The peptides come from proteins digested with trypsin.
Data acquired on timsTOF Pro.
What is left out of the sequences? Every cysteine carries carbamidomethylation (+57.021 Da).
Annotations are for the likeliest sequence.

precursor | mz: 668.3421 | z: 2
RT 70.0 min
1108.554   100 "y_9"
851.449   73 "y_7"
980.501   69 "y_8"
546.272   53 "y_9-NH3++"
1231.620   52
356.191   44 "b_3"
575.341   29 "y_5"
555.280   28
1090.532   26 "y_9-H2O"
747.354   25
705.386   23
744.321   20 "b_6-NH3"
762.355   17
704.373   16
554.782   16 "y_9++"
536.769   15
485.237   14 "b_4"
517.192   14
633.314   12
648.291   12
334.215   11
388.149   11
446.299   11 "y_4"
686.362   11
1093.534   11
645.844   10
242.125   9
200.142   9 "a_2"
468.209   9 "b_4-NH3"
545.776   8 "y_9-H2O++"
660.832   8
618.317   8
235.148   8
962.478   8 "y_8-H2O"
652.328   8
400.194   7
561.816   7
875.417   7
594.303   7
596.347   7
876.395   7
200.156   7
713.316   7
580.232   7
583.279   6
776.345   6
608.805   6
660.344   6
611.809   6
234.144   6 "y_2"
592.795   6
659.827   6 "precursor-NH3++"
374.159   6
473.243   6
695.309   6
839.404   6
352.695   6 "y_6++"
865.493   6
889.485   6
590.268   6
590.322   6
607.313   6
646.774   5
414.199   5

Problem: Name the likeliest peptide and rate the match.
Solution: NLQEFEELVSK [almost certain]